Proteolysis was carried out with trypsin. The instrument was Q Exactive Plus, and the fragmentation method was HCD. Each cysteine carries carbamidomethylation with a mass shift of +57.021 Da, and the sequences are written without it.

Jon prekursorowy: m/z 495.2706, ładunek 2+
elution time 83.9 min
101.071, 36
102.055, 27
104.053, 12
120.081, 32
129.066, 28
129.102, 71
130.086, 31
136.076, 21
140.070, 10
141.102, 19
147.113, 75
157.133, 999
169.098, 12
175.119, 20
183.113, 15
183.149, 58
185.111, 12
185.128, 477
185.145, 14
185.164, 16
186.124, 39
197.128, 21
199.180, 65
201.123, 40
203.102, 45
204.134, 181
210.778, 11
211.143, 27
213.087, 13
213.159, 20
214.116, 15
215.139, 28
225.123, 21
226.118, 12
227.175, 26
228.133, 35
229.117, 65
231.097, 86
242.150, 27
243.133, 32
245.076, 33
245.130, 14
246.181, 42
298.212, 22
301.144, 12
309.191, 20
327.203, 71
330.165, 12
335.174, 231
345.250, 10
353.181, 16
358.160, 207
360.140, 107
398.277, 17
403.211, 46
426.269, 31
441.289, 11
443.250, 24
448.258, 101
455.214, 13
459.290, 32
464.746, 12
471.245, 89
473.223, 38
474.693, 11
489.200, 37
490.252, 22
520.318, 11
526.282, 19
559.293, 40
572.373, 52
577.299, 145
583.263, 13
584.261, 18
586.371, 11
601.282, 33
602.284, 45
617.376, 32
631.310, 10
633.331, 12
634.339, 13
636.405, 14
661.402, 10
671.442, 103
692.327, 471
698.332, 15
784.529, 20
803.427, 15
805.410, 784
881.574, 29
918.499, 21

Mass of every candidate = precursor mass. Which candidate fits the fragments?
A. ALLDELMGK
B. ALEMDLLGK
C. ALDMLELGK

Chosen: A (ALLDELMGK). b and y ions that find a matching peak: 11 for A, 6 for B and 6 for C.

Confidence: 99%
Annotated peaks: {"102.055": "imm. E", "104.053": "imm. M", "129.102": "y1-H2O", "130.086": "y1-NH3", "147.113": "y1", "157.133": "a2", "185.128": "b2", "186.124": "y2-H2O", "199.180": "internal LL-CO", "201.123": "internal LD-CO", "204.134": "y2", "215.139": "internal EL-CO", "225.123": "internal EL-H2O", "227.175": "internal LL", "229.117": "internal LD", "243.133": "internal EL", "245.076": "internal DE", "245.130": "internal LM", "298.212": "b3", "335.174": "y3", "358.160": "internal LDE", "403.211": "y7^2", "448.258": "y4", "471.245": "internal LLDE", "489.200": "internal DELM", "559.293": "y5-H2O", "577.299": "y5", "692.327": "y6", "805.410": "y7", "918.499": "y8"}